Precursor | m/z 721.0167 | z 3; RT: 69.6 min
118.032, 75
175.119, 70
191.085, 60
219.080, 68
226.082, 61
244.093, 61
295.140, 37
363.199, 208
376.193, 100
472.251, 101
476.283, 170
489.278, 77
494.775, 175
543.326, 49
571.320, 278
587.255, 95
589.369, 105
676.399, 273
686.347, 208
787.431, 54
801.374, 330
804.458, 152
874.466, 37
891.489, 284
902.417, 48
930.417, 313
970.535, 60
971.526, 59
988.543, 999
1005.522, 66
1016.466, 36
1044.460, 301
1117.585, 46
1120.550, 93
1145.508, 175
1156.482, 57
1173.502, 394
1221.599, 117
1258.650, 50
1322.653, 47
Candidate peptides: {"RDSLVDDENEPSQSLISTR": 0.99}
Modifications: none; Elemental formula: C87H145N27O37; Calculated mass: 2160.0295 Da; Matched intensity: 86%; Bonds covered: 14 of 18; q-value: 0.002; Neutral mass: 2160.028 Da
Peak labels: y1 (175.119); y3 (363.199); y4 (476.283); y5 (589.369); y6 (676.399); y7 (804.458); y8 (891.489); y9 (988.543); y9^2 (494.775); y10 (1117.585); b4 (472.251); b5 (571.320); b6 (686.347); b7 (801.374); b8 (930.417); b9 (1044.460); b10 (1173.502); b10^2 (587.255); y7-NH3 (787.431); y8-NH3 (874.466); y9-H2O (970.535); b10-NH3 (1156.482); a5 (543.326); a8 (902.417); a9 (1016.466); a10 (1145.508); EN-H2O internal (226.082); EN internal (244.093)

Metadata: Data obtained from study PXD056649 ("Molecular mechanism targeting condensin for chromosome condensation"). Sample species: Saccharomyces cerevisiae. Conditions of this sample: material: recombinant full-length Sgo1 with condensin holo-complex; treatment: BS3 crosslinking; extract: gel band, GluC then trypsin digest. Proteolysis was carried out with trypsin. Tandem mass spectra were obtained on Orbitrap Fusion Lumos.